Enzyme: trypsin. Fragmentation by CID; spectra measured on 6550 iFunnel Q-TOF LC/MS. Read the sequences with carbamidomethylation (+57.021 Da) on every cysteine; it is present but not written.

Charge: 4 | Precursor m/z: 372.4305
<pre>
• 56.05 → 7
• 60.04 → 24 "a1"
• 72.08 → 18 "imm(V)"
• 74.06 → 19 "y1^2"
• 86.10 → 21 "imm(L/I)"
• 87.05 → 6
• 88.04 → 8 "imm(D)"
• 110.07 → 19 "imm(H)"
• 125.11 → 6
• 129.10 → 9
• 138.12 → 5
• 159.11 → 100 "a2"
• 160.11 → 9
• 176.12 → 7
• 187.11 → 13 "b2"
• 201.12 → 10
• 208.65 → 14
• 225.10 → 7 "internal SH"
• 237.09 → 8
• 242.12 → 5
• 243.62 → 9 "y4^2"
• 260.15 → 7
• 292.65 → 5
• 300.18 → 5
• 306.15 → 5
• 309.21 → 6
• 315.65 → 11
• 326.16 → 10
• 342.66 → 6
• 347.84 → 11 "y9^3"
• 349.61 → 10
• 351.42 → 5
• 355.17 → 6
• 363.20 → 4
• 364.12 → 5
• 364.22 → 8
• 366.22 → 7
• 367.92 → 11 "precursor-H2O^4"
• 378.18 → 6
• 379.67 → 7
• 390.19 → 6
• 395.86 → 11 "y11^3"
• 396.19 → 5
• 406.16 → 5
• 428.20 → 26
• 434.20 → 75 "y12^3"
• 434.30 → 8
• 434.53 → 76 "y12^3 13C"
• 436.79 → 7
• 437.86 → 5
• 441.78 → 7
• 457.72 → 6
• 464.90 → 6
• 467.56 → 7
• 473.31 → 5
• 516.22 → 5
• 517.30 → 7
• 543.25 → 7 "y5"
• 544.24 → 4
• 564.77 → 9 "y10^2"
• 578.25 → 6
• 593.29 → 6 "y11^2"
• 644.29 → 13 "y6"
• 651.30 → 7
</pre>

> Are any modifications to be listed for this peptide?
The answer is no.

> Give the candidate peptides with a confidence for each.
SVDGSHFLTGSHDK
ID confidence: 95%
Alternative assignments: none